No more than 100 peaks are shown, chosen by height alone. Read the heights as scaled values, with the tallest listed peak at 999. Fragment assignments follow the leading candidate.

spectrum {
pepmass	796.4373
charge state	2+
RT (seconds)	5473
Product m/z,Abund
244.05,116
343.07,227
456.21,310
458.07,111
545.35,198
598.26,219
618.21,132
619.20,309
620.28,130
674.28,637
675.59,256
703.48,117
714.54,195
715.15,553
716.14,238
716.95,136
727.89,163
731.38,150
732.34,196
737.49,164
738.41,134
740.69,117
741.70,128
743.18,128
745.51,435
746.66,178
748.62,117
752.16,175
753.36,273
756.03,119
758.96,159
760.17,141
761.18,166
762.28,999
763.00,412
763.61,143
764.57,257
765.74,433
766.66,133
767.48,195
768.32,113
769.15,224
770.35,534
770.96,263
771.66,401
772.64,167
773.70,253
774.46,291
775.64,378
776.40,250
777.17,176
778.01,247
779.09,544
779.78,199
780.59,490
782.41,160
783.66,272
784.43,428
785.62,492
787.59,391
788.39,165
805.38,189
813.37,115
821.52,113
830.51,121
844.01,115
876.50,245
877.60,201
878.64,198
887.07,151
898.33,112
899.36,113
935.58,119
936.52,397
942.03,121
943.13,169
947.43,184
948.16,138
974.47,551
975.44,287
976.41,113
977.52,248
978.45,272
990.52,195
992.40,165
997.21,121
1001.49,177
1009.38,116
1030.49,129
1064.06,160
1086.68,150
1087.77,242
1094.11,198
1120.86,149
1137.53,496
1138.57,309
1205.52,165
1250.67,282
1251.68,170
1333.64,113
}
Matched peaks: no assignments
Interpretation: unknown
Measured neutral mass: 1590.860 Da

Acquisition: Proteolytic enzyme: trypsin. Method used for fragmentation: CID. Fragments were measured at unit resolution, so match them within 0.5 m/z.